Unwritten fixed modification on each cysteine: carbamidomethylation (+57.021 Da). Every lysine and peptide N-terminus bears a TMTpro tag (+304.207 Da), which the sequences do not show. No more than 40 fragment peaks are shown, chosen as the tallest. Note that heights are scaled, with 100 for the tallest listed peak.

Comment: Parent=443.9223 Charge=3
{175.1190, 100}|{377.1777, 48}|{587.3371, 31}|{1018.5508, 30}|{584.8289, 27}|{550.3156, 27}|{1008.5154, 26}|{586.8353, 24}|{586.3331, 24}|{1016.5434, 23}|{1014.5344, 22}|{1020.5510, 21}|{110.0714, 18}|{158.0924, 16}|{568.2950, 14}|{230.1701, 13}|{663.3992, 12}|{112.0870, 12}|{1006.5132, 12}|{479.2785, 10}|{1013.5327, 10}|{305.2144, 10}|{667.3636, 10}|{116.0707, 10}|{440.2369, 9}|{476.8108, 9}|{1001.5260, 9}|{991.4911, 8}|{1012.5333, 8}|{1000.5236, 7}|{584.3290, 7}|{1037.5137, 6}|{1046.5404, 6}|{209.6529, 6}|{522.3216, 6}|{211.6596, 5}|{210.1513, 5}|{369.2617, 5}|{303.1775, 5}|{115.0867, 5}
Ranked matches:
1. SSALVQHQR (confidence 0.99)
Theoretical neutral mass: 1328.7485 Da; Matched intensity: 38%; Bond coverage: 7 of 8; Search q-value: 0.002
Peak assignments:
{175.1190, 100} <y1>|{377.1777, 48} <unknown>|{587.3371, 31} <unknown>|{1018.5508, 30} <unknown>|{584.8289, 27} <unknown>|{550.3156, 27} <b3>|{1008.5154, 26} <unknown>|{586.8353, 24} <unknown>|{586.3331, 24} <unknown>|{1016.5434, 23} <unknown>|{1014.5344, 22} <unknown>|{1020.5510, 21} <unknown>|{110.0714, 18} <imm H>|{158.0924, 16} <y1-NH3>|{568.2950, 14} <y4>|{230.1701, 13} <unknown>|{663.3992, 12} <b4>|{112.0870, 12} <imm R-NH3>|{1006.5132, 12} <unknown>|{479.2785, 10} <b2>|{1013.5327, 10} <unknown>|{305.2144, 10} <whole tag>|{667.3636, 10} <y5>|{116.0707, 10} <unknown>|{440.2369, 9} <y3>|{476.8108, 9} <unknown>|{1001.5260, 9} <unknown>|{991.4911, 8} <unknown>|{1012.5333, 8} <unknown>|{1000.5236, 7} <unknown>|{584.3290, 7} <unknown>|{1037.5137, 6} <unknown>|{1046.5404, 6} <unknown>|{209.6529, 6} <unknown>|{522.3216, 6} <a3>|{211.6596, 5} <unknown>|{210.1513, 5} <unknown>|{369.2617, 5} <unknown>|{303.1775, 5} <y2>|{115.0867, 5} <unknown>

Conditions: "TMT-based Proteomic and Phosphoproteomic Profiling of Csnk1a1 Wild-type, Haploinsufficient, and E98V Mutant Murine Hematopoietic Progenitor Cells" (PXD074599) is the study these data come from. organism=Mus musculus. The sample: material: hematopoietic progenitor cells; extract: total proteome; mixed genotypes: Csnk1a1 wild type, heterozygous floxed, haploinsufficient, E98V mutant; fraction: 28. Protease for the digest: trypsin. The spectra come from Orbitrap Exploris 480, and fragmentation was by HCD.